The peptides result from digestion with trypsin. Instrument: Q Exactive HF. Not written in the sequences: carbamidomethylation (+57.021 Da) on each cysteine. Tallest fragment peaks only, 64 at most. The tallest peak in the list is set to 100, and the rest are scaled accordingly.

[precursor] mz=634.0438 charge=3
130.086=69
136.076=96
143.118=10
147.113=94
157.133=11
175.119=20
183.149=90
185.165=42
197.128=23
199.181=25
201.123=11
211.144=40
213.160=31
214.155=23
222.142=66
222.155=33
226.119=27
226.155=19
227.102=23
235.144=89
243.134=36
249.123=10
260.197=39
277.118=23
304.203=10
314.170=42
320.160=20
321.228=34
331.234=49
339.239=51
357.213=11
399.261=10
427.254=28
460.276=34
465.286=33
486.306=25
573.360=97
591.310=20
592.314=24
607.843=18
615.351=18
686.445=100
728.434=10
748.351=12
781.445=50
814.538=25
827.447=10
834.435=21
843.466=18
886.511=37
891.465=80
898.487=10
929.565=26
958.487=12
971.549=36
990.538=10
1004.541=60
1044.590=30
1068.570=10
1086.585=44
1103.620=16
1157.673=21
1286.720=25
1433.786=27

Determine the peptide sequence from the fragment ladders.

From precursor m/z 634.0438 and charge 3+, the neutral mass comes to 1899.110 Da.

Series: y; read from: C-terminus; start: water plus a proton (19.018):
y1 147.113: +128.095 = K
y2 260.197: +113.084 = L/I
y3 331.234: +71.037 = A
y4 460.276: +129.042 = E
y5 573.360: +113.084 = L/I
y6 686.445: +113.085 = L/I
y7 814.538: +128.093 = K
y8 929.565: +115.027 = D
y9 1044.590: +115.025 = D
y10 1157.673: +113.083 = L/I
y11 1286.720: +129.047 = E
y12 1433.786: +147.066 = F
Step from the last y ion to MH+: 466.33 = a gap that this step does not resolve

b ions in order from the N-terminus, measured from a proton (1.007):
b2 226.155: +225.148 = a gap that could be K + P
b3 339.239: +113.084 = L/I
b ion 971.549: +632.310 = a gap that this step does not resolve
b ion 1086.585: +115.036 = D

b 339.239 plus y 1433.786 differs from the neutral mass plus two protons by 128.10 = K

That gives [225.148 Da]LKFELDDKLLEALK; these steps do not settle the rest. L = Leu or Ile.

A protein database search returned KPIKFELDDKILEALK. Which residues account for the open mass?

KP weighs 225.148, for the gap of 225.148.
Peptide mass: 1899.108 Da (calculated).

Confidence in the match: 0.99
Matched peaks:
ion	m/z
y1-NH3	130.09
y1	147.11
int. PI-CO	183.15
int. PI	211.14
b2	226.16
int. EL	243.13
int. FE-CO	249.12
y2	260.20
int. FE	277.12
int. LEA	314.17
b3-H2O	321.23
y3	331.23
b3	339.24
int. DKI	357.21
y7-NH3^2	399.26
int. ILEA	427.25
y4	460.28
y8^2	465.29
int. PIKF	486.31
y5	573.36
b10^2	607.84
int. PIKFE	615.35
y6	686.45
int. PIKFEL	728.43
y13^2	781.45
y7	814.54
y15^2	886.51
y8	929.57
b8	971.55
y9	1044.59
b9-H2O	1068.57
b9	1086.59
y10	1157.67
y11	1286.72
y12	1433.79